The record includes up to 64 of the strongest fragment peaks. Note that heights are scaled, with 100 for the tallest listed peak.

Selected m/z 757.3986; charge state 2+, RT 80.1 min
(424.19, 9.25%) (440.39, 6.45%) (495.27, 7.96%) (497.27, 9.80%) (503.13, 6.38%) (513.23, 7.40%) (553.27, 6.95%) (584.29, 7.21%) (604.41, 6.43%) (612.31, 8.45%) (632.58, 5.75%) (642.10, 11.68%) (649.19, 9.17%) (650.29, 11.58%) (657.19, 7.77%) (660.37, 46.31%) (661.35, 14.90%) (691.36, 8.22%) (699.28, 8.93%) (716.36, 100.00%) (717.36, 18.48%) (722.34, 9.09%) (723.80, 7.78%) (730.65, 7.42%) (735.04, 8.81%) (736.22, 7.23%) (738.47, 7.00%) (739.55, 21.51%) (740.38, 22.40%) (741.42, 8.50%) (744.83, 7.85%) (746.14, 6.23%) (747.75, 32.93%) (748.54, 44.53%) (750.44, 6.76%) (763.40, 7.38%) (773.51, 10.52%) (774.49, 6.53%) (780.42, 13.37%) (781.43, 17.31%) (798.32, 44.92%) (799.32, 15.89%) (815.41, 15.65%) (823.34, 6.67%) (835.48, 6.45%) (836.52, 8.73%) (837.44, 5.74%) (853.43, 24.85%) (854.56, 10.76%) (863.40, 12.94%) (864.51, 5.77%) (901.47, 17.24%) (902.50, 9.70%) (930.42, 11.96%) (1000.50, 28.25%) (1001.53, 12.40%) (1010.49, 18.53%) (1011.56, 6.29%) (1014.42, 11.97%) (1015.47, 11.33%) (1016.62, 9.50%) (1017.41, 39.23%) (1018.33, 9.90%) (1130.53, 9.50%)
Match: GVNLLSDVPQQTSR (fairly confident, 90%)
PTMs: none
Elemental formula: C63H108N20O23
Monoisotopic mass: 1512.7896 Da
Explained intensity: 40%
Bond coverage: 5 of 13
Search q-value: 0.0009
Order not shown by the fragments: G1-L4, P9-R14
Assigned peaks:
  497.27 b5
  584.29 b6
  699.28 b7
  716.36 y6
  717.36 y6 13C
  748.54 prec-H2O^2+
  780.42 b8-H2O
  781.43 b8-NH3
  798.32 b8
  799.32 b8 13C
  815.41 y7
  930.42 y8
  1017.41 y9
  1018.33 y9 13C
  1130.53 y10

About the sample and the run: Taxon: Magallana gigas. Conditions of this sample: material: gill mitochondria; extract: phosphoprotein-enriched mitochondrial proteins. The peptides come from proteins digested with trypsin. The method of fragmentation was CID. The fragment scans are low resolution (about ±0.5 m/z).